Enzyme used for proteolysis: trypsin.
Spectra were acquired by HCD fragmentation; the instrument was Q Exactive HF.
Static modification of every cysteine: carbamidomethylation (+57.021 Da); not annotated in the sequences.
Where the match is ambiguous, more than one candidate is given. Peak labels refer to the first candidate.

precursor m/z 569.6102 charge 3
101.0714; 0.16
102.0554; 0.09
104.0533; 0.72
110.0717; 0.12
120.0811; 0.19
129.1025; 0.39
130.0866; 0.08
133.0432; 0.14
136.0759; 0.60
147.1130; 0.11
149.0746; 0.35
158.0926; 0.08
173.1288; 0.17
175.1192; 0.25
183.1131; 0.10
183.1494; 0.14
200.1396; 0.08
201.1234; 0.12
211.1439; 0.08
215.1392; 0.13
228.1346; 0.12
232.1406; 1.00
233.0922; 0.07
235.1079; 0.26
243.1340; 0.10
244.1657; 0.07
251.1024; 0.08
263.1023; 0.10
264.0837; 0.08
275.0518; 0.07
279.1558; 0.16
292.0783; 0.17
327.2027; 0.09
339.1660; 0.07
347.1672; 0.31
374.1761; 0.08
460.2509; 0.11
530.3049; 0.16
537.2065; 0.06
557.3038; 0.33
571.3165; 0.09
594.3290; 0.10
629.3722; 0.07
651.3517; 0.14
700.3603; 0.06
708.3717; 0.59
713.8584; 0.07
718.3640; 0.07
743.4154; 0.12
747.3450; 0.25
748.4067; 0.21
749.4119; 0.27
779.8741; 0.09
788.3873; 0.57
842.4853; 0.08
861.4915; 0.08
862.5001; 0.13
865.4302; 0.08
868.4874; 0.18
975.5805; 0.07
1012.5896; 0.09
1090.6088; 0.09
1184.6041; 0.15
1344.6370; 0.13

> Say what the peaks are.
175.1192 -> y1 +R, 232.1406 -> y2 +G, 347.1672 -> y3 +N[Deamidated], 460.2509 -> y4 +L, 557.3038 -> y5 +P, 279.1558 -> y5 2+, 868.4874 -> y8 +PTL, 594.3290 -> y10 2+ +YR, 651.3517 -> y11 2+ +N, 708.3717 -> y12 2+ +N, 788.3873 -> y13 2+ +C, 292.0783 -> b2 +MC, 158.0926 -> y1-NH3, 779.8741 -> y13-NH3 2+, 264.0837 -> a2, 183.1494 -> int(LP-CO), 211.1439 -> int(LP), 215.1392 -> int(TL), 104.0533 -> imm. M, 133.0432 -> imm. C(cam), 136.0759 -> imm. Y

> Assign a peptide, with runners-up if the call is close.
MCNNYRPTLPLN[Deamidated]GR [0.99]

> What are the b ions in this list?
b2.

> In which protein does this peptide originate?
Carbonic anhydrase (LOC116306277, A0A6P8IXM9, Actinia tenebrosa), residues 274 to 287.

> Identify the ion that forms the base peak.
The ion y2 gives the peak at m/z 232.1406; it corresponds to the last 2 residues (GR), charge 1+.